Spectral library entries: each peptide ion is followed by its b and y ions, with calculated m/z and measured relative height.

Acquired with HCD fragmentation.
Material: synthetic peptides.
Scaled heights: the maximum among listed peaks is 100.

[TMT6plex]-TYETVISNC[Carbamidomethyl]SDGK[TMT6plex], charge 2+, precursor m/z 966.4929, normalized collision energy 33
331.218 25 b1
376.276 10 y1
433.297 100 y2
494.281 14 b2
548.324 7 y3
623.324 31 b3
635.356 9 y4
724.371 28 b4
795.387 12 y5
823.440 39 b5
909.430 10 y6
936.524 27 b6
996.462 37 y7
1023.556 6 b7
1109.546 19 y8
1137.599 3 b8
1208.614 7 y9
1297.630 2 b9
1309.662 8 y10
1438.704 3 y11
1499.689 10 b11
1601.768 3 y12

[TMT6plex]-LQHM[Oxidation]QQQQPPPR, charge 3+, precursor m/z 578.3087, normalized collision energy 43
175.119 19 y1
233.642 7 y4²⁺
272.172 16 y2
304.690 41 b3²⁺
343.254 26 b1
369.224 32 y3
378.207 18 b4²⁺
442.237 10 b5²⁺
466.277 100 y4
471.313 87 b2
506.266 9 b6²⁺
570.295 4 b7²⁺
594.336 12 y5
608.372 38 b3
634.324 2 b8²⁺
722.394 16 y6
755.407 4 b4
850.453 9 y7
978.512 6 y8

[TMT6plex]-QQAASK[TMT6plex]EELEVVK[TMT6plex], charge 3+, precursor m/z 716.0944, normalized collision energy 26
358.229 2 b1
376.276 5 y1
475.344 2 y2
536.829 2 b6²⁺
574.413 2 y3
601.351 2 b7²⁺
665.872 6 b8²⁺
715.394 100 b5
722.414 5 b9²⁺
759.961 1 y9²⁺
786.935 6 b10²⁺
795.479 2 y10²⁺
816.539 2 y5
830.998 2 y11²⁺
836.470 6 b11²⁺
886.004 4 b12²⁺
895.027 6 y12²⁺
945.582 2 y6

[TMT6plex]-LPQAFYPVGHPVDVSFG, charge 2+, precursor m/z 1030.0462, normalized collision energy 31
223.108 3 y2
310.140 3 y3
343.254 90 b1
440.307 2 b2
524.235 1 y5
568.366 8 b3
639.403 15 b4
670.372 59 b10²⁺
718.898 10 b11²⁺
720.356 36 y7
768.432 28 b12²⁺
786.471 34 b5
825.946 100 b13²⁺
857.415 6 y8
858.923 2 y16²⁺
875.480 44 b14²⁺
914.437 10 y9
918.996 18 b15²⁺
949.534 65 b6
992.530 4 b16²⁺
1013.505 2 y10
1046.587 2 b7
1110.558 16 y11
1145.656 22 b8
1202.677 29 b9
1273.621 4 y12
1339.736 32 b10
1420.690 2 y13
1491.727 2 y14
1716.838 9 y16

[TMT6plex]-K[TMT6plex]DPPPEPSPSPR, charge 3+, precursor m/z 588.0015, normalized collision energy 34
351.731 100 b2²⁺
400.258 2 b3²⁺
448.784 2 b4²⁺
482.248 1 y9²⁺
530.775 1 y10²⁺
561.832 2 b6²⁺
640.341 3 y6
702.455 2 b2
866.437 1 y8
1060.542 10 y10

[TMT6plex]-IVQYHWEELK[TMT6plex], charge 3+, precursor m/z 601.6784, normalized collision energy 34
343.254 9 b1
376.276 38 y1
435.755 82 b5²⁺
442.323 15 b2
467.266 5 y5²⁺
489.360 38 y2
528.795 31 b6²⁺
535.795 18 y6²⁺
570.381 61 b3
593.316 41 b7²⁺
617.327 2 y7²⁺
618.402 60 y3
657.838 29 b8²⁺
714.380 5 b9²⁺
730.890 3 y9²⁺
733.445 100 b4
747.445 90 y4
870.503 33 b5
933.524 67 y5
1070.583 5 y6

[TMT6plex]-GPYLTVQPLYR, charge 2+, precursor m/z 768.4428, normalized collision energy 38
175.119 100 y1
287.192 97 b1
338.182 19 y2
384.244 7 b2
451.266 3 y3
547.308 58 b3
548.319 64 y4
660.392 68 b4
676.378 19 y5
761.440 88 b5
775.446 21 y6
860.508 50 b6
876.494 38 y7
988.567 66 b7
989.578 43 y8
1085.619 2 b8
1152.641 9 y9
1198.703 6 b9
1249.694 32 y10

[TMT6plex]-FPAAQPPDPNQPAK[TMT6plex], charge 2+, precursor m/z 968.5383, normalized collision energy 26
376.276 27 y1
377.239 52 b1
474.291 3 b2
544.366 37 y3
545.328 7 b3
596.830 36 y9²⁺
616.366 25 b4
672.424 5 y4
744.424 98 b5
780.423 24 y13²⁺
786.467 1 y5
841.477 4 b6
883.520 100 y6
998.547 3 y7
1053.557 54 b8
1095.600 8 y8
1192.652 77 y9
1264.652 2 b10
1320.711 4 y10
1391.748 3 y11
1392.711 8 b11
1559.838 14 y13
1560.801 14 b13

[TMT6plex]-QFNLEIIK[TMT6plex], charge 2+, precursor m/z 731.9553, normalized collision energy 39
358.229 100 b1
376.276 98 y1
489.360 49 y2
505.297 26 b2
602.444 27 y3
619.340 35 b3
731.486 20 y4
844.570 8 y5
861.467 41 b5
958.613 8 y6
974.551 19 b6
1087.635 9 b7
1105.682 11 y7

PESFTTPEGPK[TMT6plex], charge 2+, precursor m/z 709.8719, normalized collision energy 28
227.103 14 b2
314.135 14 b3
376.276 5 y1
378.726 6 y5²⁺
429.250 3 y6²⁺
461.203 7 b4
473.328 9 y2
530.350 18 y3
562.251 4 b5
659.393 5 y4
663.298 9 b6
756.445 100 y5
857.493 17 y6
958.541 11 y7
1105.609 2 y8
1192.641 4 y9

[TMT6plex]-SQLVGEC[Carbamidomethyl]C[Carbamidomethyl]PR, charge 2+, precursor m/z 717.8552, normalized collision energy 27
175.119 12 y1
272.172 36 y2
317.202 42 b1
432.202 10 y3
445.261 49 b2
558.345 57 b3
592.233 88 y4
657.413 100 b4
714.435 12 b5
721.276 8 y5
778.297 76 y6
843.477 64 b6
877.365 43 y7
990.450 23 y8
1003.508 18 b7
1118.508 19 y9
1163.539 32 b8

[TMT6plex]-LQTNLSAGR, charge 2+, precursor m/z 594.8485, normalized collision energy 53
175.119 89 y1
232.140 18 y2
303.178 18 y3
343.254 100 b1
390.210 21 y4
471.313 76 b2
503.294 10 y5
572.361 33 b3
617.337 7 y6
686.403 44 b4
718.384 5 y7
799.488 4 b5
846.443 3 y8
886.520 2 b6

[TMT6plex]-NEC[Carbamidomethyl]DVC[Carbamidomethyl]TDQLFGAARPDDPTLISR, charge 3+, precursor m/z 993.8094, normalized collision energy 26
175.119 5 y1
262.151 2 y2
344.213 2 b1
473.256 5 b2
633.286 1 b3
684.865 1 y13²⁺
686.420 90 y6
748.313 13 b4
758.399 1 y14²⁺
801.446 19 y7
814.941 1 y15²⁺
847.382 5 b5
878.971 23 y16²⁺
983.951 4 b15²⁺
987.008 1 y18²⁺
1007.412 1 b6
1013.526 5 y9
1067.023 2 y19²⁺
1089.991 28 b17²⁺
1116.557 12 y20²⁺
1147.504 100 b18²⁺
1223.487 12 b8
1246.555 1 b20²⁺
1254.086 3 y22²⁺
1303.097 2 b21²⁺
1318.608 1 y23²⁺
1359.639 2 b22²⁺
1403.155 3 b23²⁺
1464.630 1 b10